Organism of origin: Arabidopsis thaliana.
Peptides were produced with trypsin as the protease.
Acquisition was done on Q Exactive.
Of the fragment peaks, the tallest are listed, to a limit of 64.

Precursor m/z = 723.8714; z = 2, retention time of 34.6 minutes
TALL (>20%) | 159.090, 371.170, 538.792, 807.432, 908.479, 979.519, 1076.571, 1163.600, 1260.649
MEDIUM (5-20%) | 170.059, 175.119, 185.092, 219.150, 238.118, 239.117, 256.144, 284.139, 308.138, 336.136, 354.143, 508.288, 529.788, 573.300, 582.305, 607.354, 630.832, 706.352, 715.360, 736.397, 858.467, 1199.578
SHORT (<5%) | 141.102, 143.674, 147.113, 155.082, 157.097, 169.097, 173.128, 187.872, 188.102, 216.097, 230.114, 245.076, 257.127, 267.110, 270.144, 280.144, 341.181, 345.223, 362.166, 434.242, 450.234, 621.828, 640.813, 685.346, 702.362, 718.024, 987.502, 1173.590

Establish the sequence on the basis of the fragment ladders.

From precursor m/z 723.8714 and charge 2+, the neutral mass comes to 1445.728 Da.

y fragments, read from the C-terminus, starting with one water and one proton (19.018):
y1 175.119: +156.101 = R
y3 345.223: +170.104 = a gap that fits A + V, or G + L/I (order open)
y4 508.288: +163.065 = Y
y5 607.354: +99.066 = V
y6 736.397: +129.043 = E
y7 807.432: +71.035 = A
y8 908.479: +101.047 = T
y9 979.519: +71.040 = A
y10 1076.571: +97.052 = P
y11 1163.600: +87.029 = S
y12 1260.649: +97.049 = P
Gap from the last y ion to MH+: 186.09 = W

Stepping through the b ions from the N-terminus, beginning from a proton (1.007):
b2 284.139: +283.132 = a gap that fits P + W (order open)
b3 371.170: +87.031 = S

Partial sequence: WPSPATAEVY(170.104 Da)R.

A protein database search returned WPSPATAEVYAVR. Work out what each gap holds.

AV accounts for the 170.104 gap (calc. 170.106).
The peptide's calculated mass is 1445.730 Da.

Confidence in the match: confident, 99%
Matched peaks: 1076.571 is y10, 1163.600 is y11, 908.479 is y8, 1260.649 is y12, 538.792 is y10^2+, 371.170 is b3, 159.090 is immonium W, 807.432 is y7, 979.519 is y9, 630.832 is y12^2+, 736.397 is y6, 582.305 is y11^2+, 607.354 is y5, 284.139 is b2, 256.144 is a2, 185.092 is PS internal, 175.119 is y1, 508.288 is y4, 715.360 is prec-17^2+, 529.788 is y10-18^2+, 573.300 is y11-18^2+, 169.097 is PA internal, 157.097 is PS-28 internal, 141.102 is PA-28 internal, 621.828 is y12-18^2+, 345.223 is y3, 270.144 is PAT internal, 341.181 is PATA internal